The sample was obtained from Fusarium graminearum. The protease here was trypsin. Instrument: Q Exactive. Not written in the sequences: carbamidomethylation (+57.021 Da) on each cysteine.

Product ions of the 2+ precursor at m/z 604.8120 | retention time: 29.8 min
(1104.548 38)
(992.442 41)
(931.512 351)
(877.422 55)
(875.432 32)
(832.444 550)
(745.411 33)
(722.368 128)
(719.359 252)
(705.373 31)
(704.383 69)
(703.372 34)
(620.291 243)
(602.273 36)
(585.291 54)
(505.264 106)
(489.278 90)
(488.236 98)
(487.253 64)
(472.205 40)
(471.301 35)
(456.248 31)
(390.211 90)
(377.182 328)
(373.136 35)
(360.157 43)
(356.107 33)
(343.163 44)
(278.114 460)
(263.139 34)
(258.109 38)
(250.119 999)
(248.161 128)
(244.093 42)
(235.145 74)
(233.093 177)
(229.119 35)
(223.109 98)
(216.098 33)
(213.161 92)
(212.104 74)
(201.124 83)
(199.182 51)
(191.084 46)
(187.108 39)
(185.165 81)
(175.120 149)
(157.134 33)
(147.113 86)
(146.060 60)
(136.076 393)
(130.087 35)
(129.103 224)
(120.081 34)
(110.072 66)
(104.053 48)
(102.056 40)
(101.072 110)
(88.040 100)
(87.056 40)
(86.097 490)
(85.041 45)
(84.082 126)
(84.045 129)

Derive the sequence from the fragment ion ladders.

From precursor m/z 604.8120 and charge 2+, the neutral mass comes to 1207.609 Da.

Here is the y series, read from the C-terminus and starting from water plus a proton (19.018):
y1 147.113: +128.095 = K
y2 248.161: +101.048 = T
y4 505.264: +257.103 = possibly A + W, or C(+57.02) + P, or E + Q (order not shown)
y5 620.291: +115.027 = D
y6 719.359: +99.068 = V
y7 832.444: +113.085 = L/I
y8 931.512: +99.068 = V
Subtract the last y ion from the whole peptide (MH+): 277.10 = possibly N + Y (order not shown)

Start at 1.007 (a proton) and follow the b series from the N-terminus:
b2 278.114: +277.107 = possibly N + Y (order not shown)
b3 377.182: +99.068 = V

Reading, N- to C-terminus: <gap 277.107>VLVD<gap 257.103>TK (unresolved stretches are given as masses). Leu and Ile weigh the same, so both are written L.

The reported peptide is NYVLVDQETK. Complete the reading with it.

Gap 277.107 -> NY (277.106)
Gap 257.103 -> QE (257.101)
Total: 1207.608 Da calculated, 1207.609 Da from the precursor.

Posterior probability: 99%
Peak assignments:
84.045 immonium E-H2O
84.082 immonium K-NH3
86.097 immonium L/I
87.056 a1
88.040 immonium D
101.072 immonium Q
102.056 immonium E
129.103 y1-H2O
130.087 y1-NH3
136.076 immonium Y
147.113 y1
185.165 int(VL-CO)
213.161 int(VL)
216.098 int(DQ-CO)
235.145 int(YV-CO)
244.093 int(DQ)
248.161 y2
250.119 a2
258.109 int(QE)
263.139 int(YV)
278.114 b2
343.163 int(VDQ)
360.157 b3-NH3
373.136 int(DQE)
377.182 b3
456.248 int(LVDQ)
472.205 int(VDQE)
487.253 y4-H2O
488.236 y4-NH3
505.264 y4
620.291 y5
719.359 y6
832.444 y7
931.512 y8